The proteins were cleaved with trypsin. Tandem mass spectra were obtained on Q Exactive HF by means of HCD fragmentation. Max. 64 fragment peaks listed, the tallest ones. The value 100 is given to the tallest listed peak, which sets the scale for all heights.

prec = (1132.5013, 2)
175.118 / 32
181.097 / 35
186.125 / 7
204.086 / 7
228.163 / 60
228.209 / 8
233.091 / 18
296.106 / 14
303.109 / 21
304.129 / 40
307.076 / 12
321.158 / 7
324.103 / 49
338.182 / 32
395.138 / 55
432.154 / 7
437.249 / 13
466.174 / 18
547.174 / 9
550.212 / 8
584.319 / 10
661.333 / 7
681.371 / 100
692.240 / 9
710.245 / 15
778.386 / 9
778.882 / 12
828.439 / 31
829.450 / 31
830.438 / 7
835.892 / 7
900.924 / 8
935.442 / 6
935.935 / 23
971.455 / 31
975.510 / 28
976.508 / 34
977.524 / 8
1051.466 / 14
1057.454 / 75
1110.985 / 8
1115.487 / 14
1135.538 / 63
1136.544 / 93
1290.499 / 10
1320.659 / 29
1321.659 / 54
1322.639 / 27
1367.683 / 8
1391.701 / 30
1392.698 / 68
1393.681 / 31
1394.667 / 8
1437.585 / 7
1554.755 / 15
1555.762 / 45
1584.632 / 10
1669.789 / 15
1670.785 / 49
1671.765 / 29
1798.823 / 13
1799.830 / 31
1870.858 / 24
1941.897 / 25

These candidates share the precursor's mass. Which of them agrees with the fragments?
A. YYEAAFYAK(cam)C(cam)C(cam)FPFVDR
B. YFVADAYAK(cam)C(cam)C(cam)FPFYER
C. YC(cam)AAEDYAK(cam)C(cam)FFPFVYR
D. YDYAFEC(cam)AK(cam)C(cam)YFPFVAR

The answer is C. Matched b and y ion counts: 1 for A, 1 for B, 18 for C and 1 for D.

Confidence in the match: 0.90
Labelled peaks: y5 = 681.371, y8 = 1135.538, b3 = 395.138, b2 = 324.103, y7 iso1 = 976.508, y1 = 175.118, y2 = 338.182, y6 = 828.439, y10 = 1391.701, y9 = 1320.659, y7 = 975.510, int C(cam)AA = 303.109, b4 = 466.174, b6 = 710.245, y12 = 1669.789, y11 = 1554.755, a2 = 296.106, y3 = 437.249, y13 = 1798.823, y4 = 584.319, b6-H2O = 692.240, int C(cam)AAE = 432.154, y2-NH3 = 321.158, y14^2 = 935.442